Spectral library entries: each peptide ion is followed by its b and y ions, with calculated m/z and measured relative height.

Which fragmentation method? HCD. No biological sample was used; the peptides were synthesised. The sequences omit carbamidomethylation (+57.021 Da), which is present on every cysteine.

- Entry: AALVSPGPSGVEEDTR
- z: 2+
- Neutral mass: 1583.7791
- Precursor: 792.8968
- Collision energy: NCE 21
MZ         int        label
256.166    250        b3
276.167    70         y2
355.234    310        b4
391.194    10         y3
442.266    530        b5
520.236    20         y4
539.319    30         b6
572.267    550        y11(2+)
596.340    40         b7
615.784    510        y12(2+)
649.279    30         y5
665.318    150        y13(2+)
721.860    120        y14(2+)
757.378    20         y15(2+)
780.425    10         b9
805.369    30         y7
936.515    20         b11
989.453    80         y9
1046.475   80         y10
1143.528   1000       y11
1230.560   480        y12
1309.627   20         b14
1329.628   40         y13

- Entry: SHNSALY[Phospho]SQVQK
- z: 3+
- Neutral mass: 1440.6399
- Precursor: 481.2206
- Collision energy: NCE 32
MZ         int        label
147.113    340        y1
225.098    510        b2
249.109    40         b5(2+)
275.171    340        y2
339.141    200        b3
374.240    380        y3
426.173    470        b4
427.166    160        b7(2+)
470.682    30         b8(2+)
473.226    170        y7(2+)
497.210    1000       b5
502.298    190        y4
589.330    830        y5
610.294    700        b6
832.360    940        y6
853.324    170        b7
940.356    40         b8
945.444    180        y7
1068.415   80         b9

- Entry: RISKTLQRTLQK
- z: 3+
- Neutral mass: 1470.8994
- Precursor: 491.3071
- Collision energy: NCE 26
MZ         int        label
147.113    200        y1
599.375    200        b10(2+)
663.404    1000       b11(2+)

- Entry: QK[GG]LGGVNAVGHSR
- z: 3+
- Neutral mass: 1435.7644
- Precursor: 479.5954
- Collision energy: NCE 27
MZ         int        label
175.119    20         y1
200.109    40         y3(2+)
228.619    80         y4(2+)
262.151    50         y2
278.154    110        y5(2+)
313.672    70         y6(2+)
370.694    120        y7(2+)
371.204    60         b2
399.210    110        y3
406.225    70         b7(2+)
420.228    20         y8(2+)
441.743    60         b8(2+)
448.738    40         y9(2+)
456.231    1000       y4
477.249    180        y10(2+)
484.288    20         b3
533.791    170        y11(2+)
555.300    410        y5
598.331    20         b5
626.337    190        y6
654.860    20         y12(2+)
697.399    60         b6
740.380    150        y7
811.442    40         b7
882.479    70         b8
953.491    10         y10

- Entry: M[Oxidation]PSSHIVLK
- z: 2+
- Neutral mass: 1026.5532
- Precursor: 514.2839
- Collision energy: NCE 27
MZ         int        label
147.113    950        y1
245.095    680        b2
260.197    1000       y2
305.208    40         y5(2+)
332.127    130        b3
335.155    130        b6(2+)
348.724    20         y6(2+)
359.265    480        y3
384.689    390        b7(2+)
392.240    410        y7(2+)
419.159    50         b4
440.766    770        y8(2+)
441.231    90         b8(2+)
472.349    240        y4
556.218    190        b5
609.408    210        y5
669.302    360        b6
696.440    550        y6
768.371    660        b7
783.472    970        y7
880.525    830        y8
881.455    510        b8

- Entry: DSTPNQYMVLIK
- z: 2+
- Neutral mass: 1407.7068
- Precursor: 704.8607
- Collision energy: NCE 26
MZ         int        label
147.113    70         y1
203.066    20         b2
260.197    40         y2
304.114    20         b3
373.281    70         y3
472.349    30         y4
553.307    1000       y9(2+)
603.390    50         y5
603.831    220        y10(2+)
766.453    70         y6
894.512    60         y7
1008.555   60         y8
1105.607   340        y9
1206.655   10         y10

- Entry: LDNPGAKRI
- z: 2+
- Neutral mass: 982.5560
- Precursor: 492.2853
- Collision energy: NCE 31
MZ         int        label
229.118    300        b2
288.203    30         y2
321.208    630        y6(2+)
343.161    140        b3
378.230    320        y7(2+)
416.298    50         y3
435.743    300        y8(2+)
487.335    50         y4
544.357    270        y5
641.409    1000       y6
755.452    220        y7
870.479    200        y8

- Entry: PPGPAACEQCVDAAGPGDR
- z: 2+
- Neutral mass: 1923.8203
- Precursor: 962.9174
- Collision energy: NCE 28
MZ         int        label
175.119    270        y1
195.113    40         b2
252.134    60         b3
420.224    60         b5
444.220    100        y4
491.261    60         b6
501.242    180        y5
572.279    90         y6
643.316    710        y7
651.292    40         b7
758.343    120        y8
780.334    80         b8
837.354    90         y16(2+)
857.411    20         y9
865.865    610        y17(2+)
908.393    50         b9
914.391    1000       y18(2+)
1017.442   100        y10
1145.500   80         y11
1167.492   20         b11
1274.543   70         y12
1282.519   340        b12
1353.556   40         b13
1424.593   50         b14
1434.574   90         y13
1481.615   20         b15
1505.611   20         y14
1730.722   20         y17
1750.716   20         b18

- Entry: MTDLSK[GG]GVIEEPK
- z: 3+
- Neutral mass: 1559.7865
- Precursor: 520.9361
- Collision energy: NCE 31
MZ         int        label
147.113    80         y1
233.095    290        b2
244.166    1000       y2
308.171    70         y5(2+)
348.122    290        b3
373.208    180        y3
461.206    80         b4
502.251    420        y4
507.285    120        y8(2+)
548.238    60         b5
550.801    220        y9(2+)
607.343    130        y10(2+)
615.335    930        y5
664.856    60         y11(2+)
714.403    220        y6
715.380    290        y12(2+)
771.425    940        y7
847.398    40         b7
946.466    40         b8
1013.563   60         y8
1100.595   120        y9

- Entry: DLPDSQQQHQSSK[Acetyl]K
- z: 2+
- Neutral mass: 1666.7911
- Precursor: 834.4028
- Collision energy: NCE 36
MZ         int        label
147.113    220        y1
229.118    130        b2
317.218    370        y2
404.250    290        y3
491.282    530        y4
528.230    20         b5
614.307    430        y10(2+)
619.341    330        y5
671.821    110        y11(2+)
720.347    1000       y12(2+)
756.400    690        y6
884.458    220        y7
1012.517   220        y8
1227.608   210        y10
1264.555   20         b11
1342.635   190        y11
1439.687   220        y12

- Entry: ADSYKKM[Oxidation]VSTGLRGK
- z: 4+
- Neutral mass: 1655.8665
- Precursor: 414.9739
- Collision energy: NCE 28
MZ         int        label
147.113    20         y1
187.071    240        b2
265.674    20         y5(2+)
274.103    30         b3
316.198    50         y6(2+)
359.714    100        y7(2+)
364.878    20         y10(3+)
407.576    70         y11(3+)
409.248    60         y8(2+)
461.931    210        y12(3+)
482.766    40         y9(2+)
490.941    1000       y13(3+)
504.261    20         b14(3+)
529.284    680        y14(3+)
530.341    180        y5
546.813    140        y10(2+)
610.861    190        y11(2+)
631.389    220        y6
692.392    60         y12(2+)
718.421    160        y7
817.489    30         y8

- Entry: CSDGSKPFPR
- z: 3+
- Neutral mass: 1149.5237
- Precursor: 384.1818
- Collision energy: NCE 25
MZ         int        label
175.119    50         y1
248.070    60         b2
258.650    340        y4(2+)
272.172    230        y2
322.698    40         y5(2+)
363.097    50         b3
366.214    40         y6(2+)
394.724    380        y7(2+)
419.240    120        y3
420.118    20         b4
452.238    480        y8(2+)
495.754    480        y9(2+)
507.150    30         b5
516.293    1000       y4
644.388    20         y5
788.441    20         y7